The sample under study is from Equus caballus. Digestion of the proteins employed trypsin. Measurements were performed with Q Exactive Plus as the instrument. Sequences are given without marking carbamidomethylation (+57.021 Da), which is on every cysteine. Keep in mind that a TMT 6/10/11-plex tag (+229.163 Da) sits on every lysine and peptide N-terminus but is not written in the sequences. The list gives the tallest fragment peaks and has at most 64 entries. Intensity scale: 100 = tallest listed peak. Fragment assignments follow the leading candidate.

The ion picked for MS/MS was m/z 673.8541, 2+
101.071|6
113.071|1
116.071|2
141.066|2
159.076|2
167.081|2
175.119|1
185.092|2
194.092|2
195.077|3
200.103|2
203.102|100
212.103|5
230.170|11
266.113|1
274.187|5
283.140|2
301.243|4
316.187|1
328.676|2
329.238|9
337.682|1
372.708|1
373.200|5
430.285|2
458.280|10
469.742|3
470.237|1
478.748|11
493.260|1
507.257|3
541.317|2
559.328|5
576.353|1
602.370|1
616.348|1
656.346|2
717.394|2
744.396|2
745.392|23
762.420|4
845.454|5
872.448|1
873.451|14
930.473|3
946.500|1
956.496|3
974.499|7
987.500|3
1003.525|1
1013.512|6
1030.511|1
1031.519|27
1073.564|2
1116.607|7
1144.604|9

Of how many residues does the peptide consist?
Length: 11 residues.

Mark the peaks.
  203.102 y2
  316.187 y3
  329.238 b1
  458.280 b2
  559.328 b3
  745.392 b5
  873.451 b6
  974.499 b7
  1031.519 b8
  1144.604 b9
  185.092 y2-H2O
  541.317 b3-H2O
  656.346 b4-H2O
  956.496 b7-H2O
  1013.512 b8-H2O
  301.243 a1
  430.285 a2
  717.394 a5
  845.454 a6
  946.500 a7
  1003.525 a8
  1116.607 a9
  141.066 int TG-H2O
  159.076 int TG
  200.103 int AQ
  101.071 immonium Q
  230.170 intact tag

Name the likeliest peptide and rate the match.
VETDAQTGLPS (firm, 99%)

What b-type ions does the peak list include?
b1, b2, b3, b5, b6, b7, b8 and b9.